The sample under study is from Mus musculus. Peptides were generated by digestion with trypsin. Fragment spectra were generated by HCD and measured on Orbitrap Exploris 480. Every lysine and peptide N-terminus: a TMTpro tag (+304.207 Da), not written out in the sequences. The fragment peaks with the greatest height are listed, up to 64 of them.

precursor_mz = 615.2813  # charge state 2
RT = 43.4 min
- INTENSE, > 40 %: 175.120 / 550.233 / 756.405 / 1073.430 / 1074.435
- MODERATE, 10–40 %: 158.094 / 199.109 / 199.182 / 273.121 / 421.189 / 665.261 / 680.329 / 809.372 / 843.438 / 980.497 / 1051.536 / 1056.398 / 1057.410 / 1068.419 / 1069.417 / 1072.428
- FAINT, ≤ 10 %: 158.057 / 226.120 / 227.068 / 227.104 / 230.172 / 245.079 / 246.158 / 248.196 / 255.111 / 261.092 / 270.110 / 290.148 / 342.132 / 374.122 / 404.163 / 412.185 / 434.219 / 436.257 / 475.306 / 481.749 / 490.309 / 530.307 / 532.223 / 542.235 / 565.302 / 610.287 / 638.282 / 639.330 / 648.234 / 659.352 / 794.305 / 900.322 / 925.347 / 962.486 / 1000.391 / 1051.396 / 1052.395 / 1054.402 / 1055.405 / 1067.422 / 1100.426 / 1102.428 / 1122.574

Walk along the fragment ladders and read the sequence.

Precursor: m/z 615.2813; charge: 2+; neutral mass: 1228.548 Da.

Here is the y series, read from the C-terminus and starting from water plus a proton (19.018):
y1 175.120: +156.102 = R
y2 290.148: +115.028 = D
y3 421.189: +131.041 = M
y4 550.233: +129.044 = E
y5 665.261: +115.028 = D
y6 794.305: +129.044 = E
Gap between the last y ion and the whole peptide (MH+): 435.25 = M with the terminal +304.21

The b ions, taken from the N-terminus, build up from a proton (1.007):
b1 436.257: +435.250 = M with the terminal +304.21
b2 565.302: +129.045 = E
b3 680.329: +115.027 = D
b4 809.372: +129.043 = E
MH+ - H2O - last b ion: 402.17 = a stretch that the mass alone does not identify

Matched to MEDEMDR, 1228.539 Da calc.

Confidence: 0.99
Labelled peaks: 158.09 [y1-NH3]; 175.12 [y1]; 273.12 [y2-NH3]; 290.15 [y2]; 374.12 [int EDE]; 404.16 [y3-NH3]; 421.19 [y3]; 436.26 [b1]; 532.22 [y4-H2O]; 550.23 [y4]; 565.30 [b2]; 648.23 [y5-NH3]; 665.26 [y5]; 680.33 [b3]; 794.31 [y6]; 809.37 [b4]